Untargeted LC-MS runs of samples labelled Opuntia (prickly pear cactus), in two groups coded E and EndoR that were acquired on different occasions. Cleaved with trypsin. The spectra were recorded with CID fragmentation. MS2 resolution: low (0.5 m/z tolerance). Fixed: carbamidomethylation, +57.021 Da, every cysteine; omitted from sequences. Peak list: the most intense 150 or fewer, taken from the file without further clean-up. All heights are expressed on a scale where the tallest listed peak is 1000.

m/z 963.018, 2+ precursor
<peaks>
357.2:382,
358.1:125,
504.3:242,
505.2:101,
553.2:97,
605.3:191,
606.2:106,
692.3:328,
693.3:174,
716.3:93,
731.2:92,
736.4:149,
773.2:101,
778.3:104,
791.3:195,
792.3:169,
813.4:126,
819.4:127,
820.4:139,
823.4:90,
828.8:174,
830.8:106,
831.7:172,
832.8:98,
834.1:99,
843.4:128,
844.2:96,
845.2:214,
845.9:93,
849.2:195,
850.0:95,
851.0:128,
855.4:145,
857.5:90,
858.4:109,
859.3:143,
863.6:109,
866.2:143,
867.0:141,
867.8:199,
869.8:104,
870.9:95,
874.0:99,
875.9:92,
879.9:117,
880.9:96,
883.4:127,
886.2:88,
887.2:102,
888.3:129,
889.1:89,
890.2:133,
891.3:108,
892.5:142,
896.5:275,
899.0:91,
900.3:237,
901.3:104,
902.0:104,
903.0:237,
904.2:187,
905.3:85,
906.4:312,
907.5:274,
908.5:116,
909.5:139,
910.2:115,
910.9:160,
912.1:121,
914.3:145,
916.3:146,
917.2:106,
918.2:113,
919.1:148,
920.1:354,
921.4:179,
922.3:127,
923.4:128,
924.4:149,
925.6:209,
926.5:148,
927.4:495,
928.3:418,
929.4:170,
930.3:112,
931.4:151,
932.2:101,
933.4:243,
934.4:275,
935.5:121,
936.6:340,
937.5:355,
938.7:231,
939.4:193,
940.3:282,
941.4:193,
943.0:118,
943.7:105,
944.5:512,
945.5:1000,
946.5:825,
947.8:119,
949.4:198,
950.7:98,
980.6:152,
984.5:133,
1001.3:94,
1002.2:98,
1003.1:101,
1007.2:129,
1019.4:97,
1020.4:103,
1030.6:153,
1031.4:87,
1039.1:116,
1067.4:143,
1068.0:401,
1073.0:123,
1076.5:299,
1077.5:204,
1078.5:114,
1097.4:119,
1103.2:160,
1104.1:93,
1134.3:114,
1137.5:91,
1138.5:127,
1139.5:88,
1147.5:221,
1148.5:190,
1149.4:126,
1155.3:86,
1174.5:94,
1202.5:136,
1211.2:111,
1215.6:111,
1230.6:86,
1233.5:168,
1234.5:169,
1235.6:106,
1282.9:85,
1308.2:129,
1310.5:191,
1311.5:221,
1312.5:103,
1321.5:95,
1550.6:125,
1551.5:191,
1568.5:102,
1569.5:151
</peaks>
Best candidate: TSVLDVYALGDVSTFPLK (0.99)
Modifications: none; Elemental formula: C89H141N19O28; Explained intensity: 16%; Bonds covered: 9 of 17; Neutral mass: 1924.021 Da
Peak identities:
  357.2 y3 +PLK
  504.3 y4 +F
  605.3 y5 +T
  692.3 y6 +S
  791.3 y7 +V
  906.4 y8 +D
  1076.5 y10 +LG
  1147.5 y11 +A
  1310.5 y12 +Y
  778.3 b7
  944.5 b9-H2O
  1215.6 b12-H2O
  358.1 y3 iso1
  505.2 y4 iso1
  693.3 y6 iso1
  1077.5 y10 iso1
  1148.5 y11 iso1